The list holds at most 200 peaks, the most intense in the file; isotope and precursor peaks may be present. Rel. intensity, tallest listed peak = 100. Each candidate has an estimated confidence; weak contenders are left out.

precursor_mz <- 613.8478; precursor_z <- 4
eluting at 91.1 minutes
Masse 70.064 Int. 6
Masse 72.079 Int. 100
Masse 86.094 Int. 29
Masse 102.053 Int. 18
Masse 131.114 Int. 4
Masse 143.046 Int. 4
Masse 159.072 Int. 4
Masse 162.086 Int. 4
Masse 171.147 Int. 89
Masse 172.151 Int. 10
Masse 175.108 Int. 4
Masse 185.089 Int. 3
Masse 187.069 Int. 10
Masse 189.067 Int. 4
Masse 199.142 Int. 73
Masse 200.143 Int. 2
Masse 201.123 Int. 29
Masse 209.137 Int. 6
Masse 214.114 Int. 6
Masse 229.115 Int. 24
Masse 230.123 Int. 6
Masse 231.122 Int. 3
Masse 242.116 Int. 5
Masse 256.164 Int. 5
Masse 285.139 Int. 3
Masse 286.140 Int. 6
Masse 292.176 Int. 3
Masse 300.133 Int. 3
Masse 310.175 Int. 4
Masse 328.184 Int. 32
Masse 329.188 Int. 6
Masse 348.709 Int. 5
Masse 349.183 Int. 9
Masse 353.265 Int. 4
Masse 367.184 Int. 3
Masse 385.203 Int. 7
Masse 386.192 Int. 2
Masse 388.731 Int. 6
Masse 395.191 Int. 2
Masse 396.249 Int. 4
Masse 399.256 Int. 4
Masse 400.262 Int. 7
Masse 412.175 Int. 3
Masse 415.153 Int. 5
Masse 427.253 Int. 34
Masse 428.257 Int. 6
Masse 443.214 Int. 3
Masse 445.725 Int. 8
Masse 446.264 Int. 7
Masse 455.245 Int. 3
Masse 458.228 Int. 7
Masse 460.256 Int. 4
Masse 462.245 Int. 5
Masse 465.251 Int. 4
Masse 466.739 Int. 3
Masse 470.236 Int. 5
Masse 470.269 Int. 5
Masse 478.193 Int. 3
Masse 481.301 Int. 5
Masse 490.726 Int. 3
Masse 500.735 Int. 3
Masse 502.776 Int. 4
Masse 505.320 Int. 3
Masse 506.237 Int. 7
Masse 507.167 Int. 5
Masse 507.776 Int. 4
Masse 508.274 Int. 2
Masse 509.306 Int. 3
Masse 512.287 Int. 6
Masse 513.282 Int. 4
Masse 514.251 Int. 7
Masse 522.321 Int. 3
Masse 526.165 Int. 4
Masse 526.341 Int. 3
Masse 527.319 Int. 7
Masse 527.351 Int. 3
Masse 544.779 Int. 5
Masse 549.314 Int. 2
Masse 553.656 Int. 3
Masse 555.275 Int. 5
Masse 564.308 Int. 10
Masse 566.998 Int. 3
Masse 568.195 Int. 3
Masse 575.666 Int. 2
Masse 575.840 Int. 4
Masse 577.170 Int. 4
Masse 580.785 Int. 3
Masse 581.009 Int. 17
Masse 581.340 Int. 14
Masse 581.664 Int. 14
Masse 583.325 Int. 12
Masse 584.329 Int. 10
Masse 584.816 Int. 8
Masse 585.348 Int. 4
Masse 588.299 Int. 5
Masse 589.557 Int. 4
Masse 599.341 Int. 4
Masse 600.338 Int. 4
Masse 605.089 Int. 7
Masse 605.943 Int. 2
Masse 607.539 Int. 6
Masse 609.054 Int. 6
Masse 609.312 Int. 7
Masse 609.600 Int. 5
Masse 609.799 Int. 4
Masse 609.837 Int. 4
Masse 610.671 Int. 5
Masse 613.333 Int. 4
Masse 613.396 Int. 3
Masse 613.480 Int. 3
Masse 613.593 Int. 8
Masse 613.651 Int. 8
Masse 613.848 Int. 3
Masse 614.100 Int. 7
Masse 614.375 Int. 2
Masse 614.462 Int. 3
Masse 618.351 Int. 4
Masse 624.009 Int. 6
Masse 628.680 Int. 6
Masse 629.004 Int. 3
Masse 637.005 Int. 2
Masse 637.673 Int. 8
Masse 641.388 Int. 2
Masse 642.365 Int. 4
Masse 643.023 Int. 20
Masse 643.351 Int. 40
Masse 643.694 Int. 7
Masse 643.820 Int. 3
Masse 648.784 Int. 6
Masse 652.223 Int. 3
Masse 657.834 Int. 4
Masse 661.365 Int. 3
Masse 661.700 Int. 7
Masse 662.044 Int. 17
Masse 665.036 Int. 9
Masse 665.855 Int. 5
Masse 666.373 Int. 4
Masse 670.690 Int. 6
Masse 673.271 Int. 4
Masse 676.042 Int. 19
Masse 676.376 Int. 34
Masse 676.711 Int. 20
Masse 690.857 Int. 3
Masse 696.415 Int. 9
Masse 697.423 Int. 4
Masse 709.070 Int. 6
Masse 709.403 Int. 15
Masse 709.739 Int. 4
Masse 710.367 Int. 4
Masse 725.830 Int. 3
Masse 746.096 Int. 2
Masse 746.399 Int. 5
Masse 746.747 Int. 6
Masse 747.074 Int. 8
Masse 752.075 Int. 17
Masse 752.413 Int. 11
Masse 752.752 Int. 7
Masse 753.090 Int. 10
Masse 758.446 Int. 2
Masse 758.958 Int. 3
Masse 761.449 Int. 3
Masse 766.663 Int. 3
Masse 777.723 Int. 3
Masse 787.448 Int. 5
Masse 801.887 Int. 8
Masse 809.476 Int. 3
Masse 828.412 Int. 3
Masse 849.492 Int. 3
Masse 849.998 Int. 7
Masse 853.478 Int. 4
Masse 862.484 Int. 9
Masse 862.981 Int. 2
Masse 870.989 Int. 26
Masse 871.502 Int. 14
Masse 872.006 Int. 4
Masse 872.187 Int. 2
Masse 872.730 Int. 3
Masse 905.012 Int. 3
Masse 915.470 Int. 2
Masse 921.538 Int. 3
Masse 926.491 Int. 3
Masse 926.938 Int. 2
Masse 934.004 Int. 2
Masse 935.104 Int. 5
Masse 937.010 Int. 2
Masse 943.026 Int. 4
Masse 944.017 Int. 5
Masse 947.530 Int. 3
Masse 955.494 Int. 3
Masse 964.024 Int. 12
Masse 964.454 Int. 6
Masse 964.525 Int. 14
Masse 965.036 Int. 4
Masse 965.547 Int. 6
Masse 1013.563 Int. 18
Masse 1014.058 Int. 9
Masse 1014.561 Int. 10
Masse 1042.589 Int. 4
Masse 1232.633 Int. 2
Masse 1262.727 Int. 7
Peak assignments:
mz,ion
70.064,Imm-P
72.079,Imm-V
86.094,Imm-L/I
102.053,Imm-E
171.147,a2
172.151,a2 iso1
187.069,int. GE
199.142,b2
200.143,b2 iso1
201.123,int. VE-28
229.115,int. VE
256.164,int. VVG
286.140,int. VGE
310.175,b3-18
328.184,b3
329.188,b3 iso1
348.709,y6(2+)
385.203,int. EVVG
396.249,y7-18(2+)
399.256,a4
427.253,b4
428.257,b4 iso1
462.245,int. PAGVH
465.251,int. GVHK[Carbamyl]
512.287,y4
564.308,y21(4+)
581.009,y16(3+)
581.340,y16(3+) iso1
583.325,y5
609.600,precursor-17(4+)
613.848,precursor(4+)
614.100,precursor(4+) iso1
624.009,b18(3+)
643.023,y18(3+)
676.042,y19(3+)
676.376,y19(3+) iso1
676.711,y19(3+) iso2
696.415,y6
697.423,y6 iso1
709.070,y20(3+)
709.403,y20(3+) iso1
709.739,y20(3+) iso2
752.075,y21(3+)
752.413,y21(3+) iso1
752.752,y21(3+) iso2
753.090,y21(3+) iso3
758.446,y13(2+)
862.484,b9-18
870.989,y16(2+)
926.491,y17-18(2+)
955.494,y18-17(2+)
964.024,y18(2+)
964.525,y18(2+) iso1
1013.563,y19(2+)
1014.058,y19(2+) iso1
1014.561,y19(2+) iso2
1262.727,y11-17
Peptide: VVEVVGEPAGVHK[Carbamyl]AVELIASHLR, probability 25%
Neutral mass: 2451.362 Da

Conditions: The analysed material came from Morus alba. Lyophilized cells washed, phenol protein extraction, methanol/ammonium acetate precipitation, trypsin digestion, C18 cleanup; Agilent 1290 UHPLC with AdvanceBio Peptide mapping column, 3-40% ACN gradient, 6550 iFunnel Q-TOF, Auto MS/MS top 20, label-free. Sample details: material: suspension culture cells; extract: total protein, phenol extraction, tryptic digest. Proteolysis: trypsin. Instrument and fragmentation method: 6550 iFunnel Q-TOF LC/MS, CID.